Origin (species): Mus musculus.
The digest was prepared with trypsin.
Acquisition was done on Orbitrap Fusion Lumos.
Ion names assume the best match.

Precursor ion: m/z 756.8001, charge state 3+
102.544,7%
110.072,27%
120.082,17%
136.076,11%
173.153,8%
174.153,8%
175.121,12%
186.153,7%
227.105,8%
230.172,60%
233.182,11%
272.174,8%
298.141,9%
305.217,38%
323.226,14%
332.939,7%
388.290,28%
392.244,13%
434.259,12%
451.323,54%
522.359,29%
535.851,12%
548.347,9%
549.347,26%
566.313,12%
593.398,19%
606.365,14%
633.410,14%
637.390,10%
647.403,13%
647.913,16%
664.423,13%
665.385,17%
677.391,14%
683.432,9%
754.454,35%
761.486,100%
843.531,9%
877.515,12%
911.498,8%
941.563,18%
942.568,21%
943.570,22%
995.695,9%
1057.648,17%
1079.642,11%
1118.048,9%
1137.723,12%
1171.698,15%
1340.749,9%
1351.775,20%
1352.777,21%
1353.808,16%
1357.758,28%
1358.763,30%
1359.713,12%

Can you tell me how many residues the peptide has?
The peptide has 14 residues.

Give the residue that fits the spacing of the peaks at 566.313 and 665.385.
The match is valine (V): gap 99.072, residue mass 99.068.

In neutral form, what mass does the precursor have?
2267.378 Da, obtained as 3 × (m/z − 1.00728).

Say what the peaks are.
m/z 451.323: y1
m/z 522.359: y2
m/z 593.398: y3
m/z 664.423: y4
m/z 761.486: y5
m/z 1171.698: y9
m/z 392.244: b1
m/z 566.313: b3
m/z 665.385: b4
m/z 549.347: b5++
m/z 647.403: b7++
m/z 754.454: b9++
m/z 843.531: y11-NH3++
m/z 637.390: a4
m/z 305.217: cleaved tag

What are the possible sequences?
(tmtpro)-SSSVK(tmtpro)PVVDPAAAK(tmtpro)
Confidence: confident
Not ruled out: none close

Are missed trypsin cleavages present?
No missed sites.

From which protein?
Anamorsin (Ciapin1, Q8WTY4), residues 181 to 194.